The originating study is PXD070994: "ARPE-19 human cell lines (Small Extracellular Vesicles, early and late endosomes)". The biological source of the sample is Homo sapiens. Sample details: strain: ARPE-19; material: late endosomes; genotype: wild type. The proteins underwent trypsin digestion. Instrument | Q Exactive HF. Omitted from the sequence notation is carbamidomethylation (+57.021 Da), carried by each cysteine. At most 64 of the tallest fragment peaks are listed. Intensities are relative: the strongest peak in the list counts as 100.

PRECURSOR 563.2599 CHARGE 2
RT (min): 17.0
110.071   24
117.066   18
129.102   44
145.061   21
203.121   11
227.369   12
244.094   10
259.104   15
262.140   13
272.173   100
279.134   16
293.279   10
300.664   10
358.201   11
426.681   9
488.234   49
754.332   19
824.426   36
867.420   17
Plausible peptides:
- SGNIEHPEDK, 99%
Mods: none
Monoisotopic mass: 1124.5098 Da
Matched intensity: 49%
Bond coverage: 5 of 9
Protein: Alpha-1,3-mannosyl-glycoprotein 4-beta-N-acetylglucosaminyltransferase B (MGAT4B, Q9UQ53)
Protein positions: 453-462
Protein's organism: Homo sapiens
Neutral mass: 1124.505 Da
Order not shown by the fragments: S1-G2, E5-H6, P7-E8, D9-K10
Matched peaks:
110.071   24 immonium H
117.066   18 a2+
129.102   44 y1-H2O+
145.061   21 b2+
203.121   11 unknown
227.369   12 unknown
244.094   10 unknown
259.104   15 b3+
262.140   13 y2+
272.173   100 unknown
279.134   16 unknown
293.279   10 unknown
300.664   10 unknown
358.201   11 unknown
426.681   9 unknown
488.234   49 y4+
754.332   19 y6+
824.426   36 unknown
867.420   17 y7+